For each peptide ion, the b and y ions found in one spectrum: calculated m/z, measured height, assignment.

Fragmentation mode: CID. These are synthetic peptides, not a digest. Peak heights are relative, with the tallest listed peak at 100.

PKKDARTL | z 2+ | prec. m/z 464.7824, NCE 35
226.155 50 b2
233.150 2 y2
348.711 3 b6 2+
352.208 7 y6 2+
354.250 9 b3
389.251 3 y3
399.235 4 b7 2+
416.256 30 y7 2+
460.288 41 y4
575.315 45 y5
703.410 100 y6
831.505 4 y7

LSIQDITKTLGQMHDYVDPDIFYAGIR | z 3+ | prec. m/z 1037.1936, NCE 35
416.262 2 y4
442.266 2 b4
557.293 5 b5
579.325 3 y5
649.869 2 b12 2+
670.377 3 b6
726.393 7 y6
771.425 3 b7
772.375 1 y13 2+
783.919 6 b14 2+
839.477 27 y7
840.904 14 y14 2+
841.433 37 b15 2+
899.520 3 b8
906.425 6 y15 2+
922.964 20 b16 2+
954.504 5 y8
970.454 18 y16 2+
972.498 21 b17 2+
998.965 8 y17 2+
1000.567 10 b9
1051.557 100 y9
1055.507 4 y18 2+
1078.538 1 b19 2+
1106.031 14 y19 2+
1113.651 6 b10
1136.052 4 b20 2+
1166.584 36 y10
1170.078 5 y20 2+
1170.673 12 b11
1192.594 3 b21 2+
1220.602 23 y21 2+
1265.652 21 y11
1266.128 13 b22 2+
1277.144 6 y22 2+
1298.731 5 b12
1334.657 14 y23 2+
1347.660 2 b23 2+
1383.178 2 b24 2+
1398.687 4 y24 2+
1411.689 2 b25 2+
1428.716 15 y12
1429.772 18 b13
1455.229 2 y25 2+
1468.231 1 b26 2+
1543.743 12 y13
1680.802 3 y14
1681.858 3 b15

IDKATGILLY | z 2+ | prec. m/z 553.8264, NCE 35
182.081 29 y1
229.118 7 b2
295.165 36 y2
357.213 10 b3
406.747 22 b8 2+
408.249 41 y3
428.250 9 b4
463.289 73 b9 2+
521.333 3 y4
529.298 25 b5
578.355 11 y5
586.320 6 b6
679.403 9 y6
699.404 97 b7
750.440 6 y7
812.488 100 b8
878.535 19 y8
925.572 86 b9
993.562 5 y9

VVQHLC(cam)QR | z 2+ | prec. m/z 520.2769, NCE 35
175.119 3 y1
199.144 11 b2
303.178 6 y2
327.203 14 b3
357.179 17 y5 2+
421.208 51 y6 2+
463.208 51 y3
464.262 24 b4
470.743 41 y7 2+
576.292 54 y4
577.346 36 b5
713.351 100 y5
737.376 6 b6
841.410 51 y6
865.435 8 b7

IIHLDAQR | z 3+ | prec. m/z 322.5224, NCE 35
175.119 2 y1
182.621 3 b3 2+
187.611 1 y3 2+
227.175 2 b2
245.124 2 y4 2+
296.676 9 b5 2+
301.666 7 y5 2+
303.178 5 y2
364.234 8 b3
370.196 29 y6 2+
374.215 10 y3
426.738 100 y7 2+
489.242 6 y4
602.326 6 y5

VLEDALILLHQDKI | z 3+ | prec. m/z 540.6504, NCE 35
213.160 10 b2
433.758 2 y7 2+
490.300 2 y8 2+
503.282 1 y4
582.361 4 y10 2+
639.874 12 y11 2+
640.341 8 y5
641.350 2 b6
704.396 100 y12 2+
753.425 2 y6
754.435 1 b7
760.938 15 y13 2+

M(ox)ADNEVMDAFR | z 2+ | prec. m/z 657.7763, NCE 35
219.080 6 b2
322.187 36 y2
334.107 6 b3
369.684 2 y6 2+
393.224 39 y3
434.205 1 y7 2+
448.150 7 b4
491.227 3 y8 2+
508.251 65 y4
548.740 9 y9 2+
577.192 23 b5
584.259 7 y10 2+
639.292 100 y5
676.261 14 b6
738.360 39 y6
807.301 13 b7
867.403 19 y7
922.328 20 b8
981.446 21 y8
993.365 17 b9
1096.473 21 y9
1140.434 17 b10
1167.510 8 y10

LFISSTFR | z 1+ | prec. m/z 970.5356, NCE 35
322.187 57 y2
374.244 38 b3
423.235 69 y3
461.276 55 b4
510.267 100 y4
548.308 26 b5
597.299 71 y5
649.356 37 b6
710.383 97 y6
796.424 38 b7
857.452 48 y7

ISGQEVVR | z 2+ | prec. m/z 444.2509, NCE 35
175.119 19 y1
201.123 32 b2
258.145 4 b3
274.187 13 y2
315.682 3 y5 2+
344.193 6 y6 2+
373.256 13 y3
386.203 11 b4
387.709 12 y7 2+
502.298 28 y4
515.246 5 b5
614.314 5 b6
630.357 7 y5
687.378 100 y6
713.383 13 b7
774.410 50 y7

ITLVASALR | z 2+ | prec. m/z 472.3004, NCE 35
175.119 4 y1
215.139 32 b2
288.203 6 y2
328.223 11 b3
359.240 13 y3
365.235 18 y7 2+
415.758 2 y8 2+
427.292 43 b4
446.272 43 y4
498.329 17 b5
517.309 100 y5
585.361 5 b6
616.378 54 y6
656.398 3 b7
729.462 97 y7
769.482 5 b8
830.509 9 y8

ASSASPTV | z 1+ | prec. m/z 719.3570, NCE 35
219.134 3 y2
316.187 100 y3
317.146 3 b4
403.219 20 y4
404.178 20 b5
474.256 5 y5
501.230 4 b6
561.288 15 y6
602.278 18 b7
648.320 2 y7